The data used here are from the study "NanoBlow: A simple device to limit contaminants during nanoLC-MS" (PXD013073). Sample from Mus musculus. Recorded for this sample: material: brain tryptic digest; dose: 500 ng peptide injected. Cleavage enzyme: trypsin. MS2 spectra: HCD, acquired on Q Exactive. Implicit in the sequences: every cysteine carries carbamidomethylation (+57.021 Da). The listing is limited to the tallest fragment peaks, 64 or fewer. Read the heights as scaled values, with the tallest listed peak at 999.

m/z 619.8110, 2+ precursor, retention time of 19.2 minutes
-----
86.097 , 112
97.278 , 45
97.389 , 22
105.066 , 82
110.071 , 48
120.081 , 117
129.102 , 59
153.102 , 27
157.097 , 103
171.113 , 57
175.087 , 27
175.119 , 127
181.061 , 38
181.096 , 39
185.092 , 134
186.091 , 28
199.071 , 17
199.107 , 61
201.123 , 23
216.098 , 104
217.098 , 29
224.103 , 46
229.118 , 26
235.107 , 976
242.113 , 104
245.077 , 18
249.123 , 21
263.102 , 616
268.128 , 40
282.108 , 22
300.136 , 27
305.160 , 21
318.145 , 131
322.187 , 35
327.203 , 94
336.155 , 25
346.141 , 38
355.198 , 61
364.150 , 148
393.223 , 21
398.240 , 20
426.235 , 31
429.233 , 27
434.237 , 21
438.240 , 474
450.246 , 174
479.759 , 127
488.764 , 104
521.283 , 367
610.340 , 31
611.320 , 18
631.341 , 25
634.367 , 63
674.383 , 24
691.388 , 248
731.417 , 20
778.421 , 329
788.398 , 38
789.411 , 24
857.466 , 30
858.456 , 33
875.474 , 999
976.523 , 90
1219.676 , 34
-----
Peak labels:
86.097	immonium L/I
120.081	immonium F
157.097	PS-CO internal
171.113	GI internal
175.119	y_1
181.096	TP-H2O internal
185.092	PS internal
199.107	TP internal
224.103	PSG-H2O internal
235.107	a_2
242.113	PSG internal
249.123	FT internal
263.102	b_2
305.160	y_2-NH3
322.187	y_2
336.155	a_3
346.141	b_3-H2O
355.198	PSGI internal
364.150	b_3
393.223	y_3
426.235	PSGIA internal
429.233	y_9-H2O^2+
438.240	y_9^2+
450.246	y_4
479.759	y_10-H2O^2+
488.764	y_10^2+
521.283	y_5
634.367	y_6
691.388	y_7
778.421	y_8
857.466	y_9-H2O
875.474	y_9
976.523	y_10
Proposed sequence: DFTPSGIAGAFR 99%
Formula: C56H83N15O17
Calculated mass: 1237.6091 Da
Error: -1.4 ppm
Intensity explained: 83%
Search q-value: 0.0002
Protein match: ATP synthase F(0) complex subunit f, mitochondrial (Atp5mf, P56135)
Species: Mus musculus
Observed mass: 1237.607 Da
Stretches of unproven order: D1-F2